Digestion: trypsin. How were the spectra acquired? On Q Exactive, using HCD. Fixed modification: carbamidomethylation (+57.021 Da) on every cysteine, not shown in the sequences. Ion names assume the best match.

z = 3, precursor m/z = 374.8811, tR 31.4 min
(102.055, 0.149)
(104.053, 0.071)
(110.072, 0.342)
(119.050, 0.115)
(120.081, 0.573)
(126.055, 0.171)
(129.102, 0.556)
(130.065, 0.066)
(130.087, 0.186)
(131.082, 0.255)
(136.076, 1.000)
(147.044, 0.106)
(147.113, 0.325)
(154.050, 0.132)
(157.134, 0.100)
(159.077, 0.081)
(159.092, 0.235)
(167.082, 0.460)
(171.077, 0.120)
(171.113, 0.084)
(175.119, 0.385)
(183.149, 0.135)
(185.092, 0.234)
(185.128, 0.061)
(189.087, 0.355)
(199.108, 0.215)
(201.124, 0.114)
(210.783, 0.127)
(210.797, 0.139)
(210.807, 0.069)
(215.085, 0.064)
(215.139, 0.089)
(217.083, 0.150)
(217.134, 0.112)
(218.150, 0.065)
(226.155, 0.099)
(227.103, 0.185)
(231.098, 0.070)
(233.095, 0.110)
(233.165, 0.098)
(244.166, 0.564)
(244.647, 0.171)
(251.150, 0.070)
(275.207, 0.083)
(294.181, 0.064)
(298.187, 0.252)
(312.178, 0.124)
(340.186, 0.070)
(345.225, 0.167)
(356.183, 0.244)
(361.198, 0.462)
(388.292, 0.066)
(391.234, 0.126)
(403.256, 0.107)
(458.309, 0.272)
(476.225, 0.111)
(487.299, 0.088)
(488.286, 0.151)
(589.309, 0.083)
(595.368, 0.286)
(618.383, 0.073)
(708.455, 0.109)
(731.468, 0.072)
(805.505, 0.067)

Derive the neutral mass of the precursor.
Multiplying (m/z − 1.00728) by 3 gives a neutral mass of 1121.621 Da.

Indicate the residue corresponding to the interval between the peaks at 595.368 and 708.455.
Gap: 113.087 | Match: leucine or isoleucine (L/I) | Residue mass: 113.084

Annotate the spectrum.
175.119 y1; 345.225 y3; 458.309 y4; 595.368 y5; 298.187 y5²⁺; 708.455 y6; 805.505 y7; 403.256 y7²⁺; 217.083 b2; 189.087 a2; 102.055 imm E; 110.072 imm H

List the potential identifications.
1. SETPLHLAVR, probability 0.99

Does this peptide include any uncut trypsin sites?
No.

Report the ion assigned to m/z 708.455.
m/z 708.455 is due to y6, that is, the last 6 residues (LHLAVR), charge 1+.